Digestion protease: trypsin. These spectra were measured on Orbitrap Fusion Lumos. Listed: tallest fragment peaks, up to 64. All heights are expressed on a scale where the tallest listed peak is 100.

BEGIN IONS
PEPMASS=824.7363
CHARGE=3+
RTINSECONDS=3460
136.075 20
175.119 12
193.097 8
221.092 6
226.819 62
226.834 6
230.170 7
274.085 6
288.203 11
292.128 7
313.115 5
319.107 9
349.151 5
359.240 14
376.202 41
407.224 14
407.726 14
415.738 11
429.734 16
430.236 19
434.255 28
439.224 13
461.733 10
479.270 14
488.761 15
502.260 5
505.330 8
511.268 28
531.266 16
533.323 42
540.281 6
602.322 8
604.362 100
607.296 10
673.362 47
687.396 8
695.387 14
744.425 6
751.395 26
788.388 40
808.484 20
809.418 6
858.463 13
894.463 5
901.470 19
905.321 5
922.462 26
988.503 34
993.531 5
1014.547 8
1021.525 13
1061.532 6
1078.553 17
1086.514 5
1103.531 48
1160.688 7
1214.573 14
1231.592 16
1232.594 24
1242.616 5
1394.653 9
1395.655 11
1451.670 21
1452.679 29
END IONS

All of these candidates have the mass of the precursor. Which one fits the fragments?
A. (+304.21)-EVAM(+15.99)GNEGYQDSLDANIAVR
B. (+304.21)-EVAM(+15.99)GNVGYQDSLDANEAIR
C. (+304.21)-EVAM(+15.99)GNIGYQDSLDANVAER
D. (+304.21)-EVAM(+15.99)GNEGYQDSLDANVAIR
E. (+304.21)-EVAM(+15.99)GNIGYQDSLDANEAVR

Answer: B
The matched b and y ions number 6 for A, 19 for B, 6 for C, 8 for D and 6 for E.

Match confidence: firm
Peak annotations: 604.362 -> b3, 1103.531 -> y10, 673.362 -> y6, 533.323 -> b2, 788.388 -> y7, 988.503 -> y9, 1452.679 -> y13 iso1, 434.255 -> b1, 922.462 -> b6, 751.395 -> b4, 1232.594 -> y11 iso1, 1451.670 -> y13, 136.075 -> Y immonium, 901.470 -> y8, 1078.553 -> b8, 1231.592 -> y11, 359.240 -> y3, 1214.573 -> y11-NH3, 858.463 -> b6-CH4SO, 1021.525 -> b7, 175.119 -> y1, 1395.655 -> y12 iso1, 288.203 -> y2, 607.296 -> y11-H2O++, 319.107 -> M(+15.99)GN internal, 1394.653 -> y12, 193.097 -> GY-CO internal, 505.330 -> a2, 602.322 -> y5, 687.396 -> b4-CH4SO, 1014.547 -> b8-CH4SO, 292.128 -> YQ internal, 1061.532 -> b8-NH3, 221.092 -> GY internal, 744.425 -> b5-CH4SO, 1086.514 -> y10-NH3, 993.531 -> a7, 894.463 -> a6, 349.151 -> GYQ internal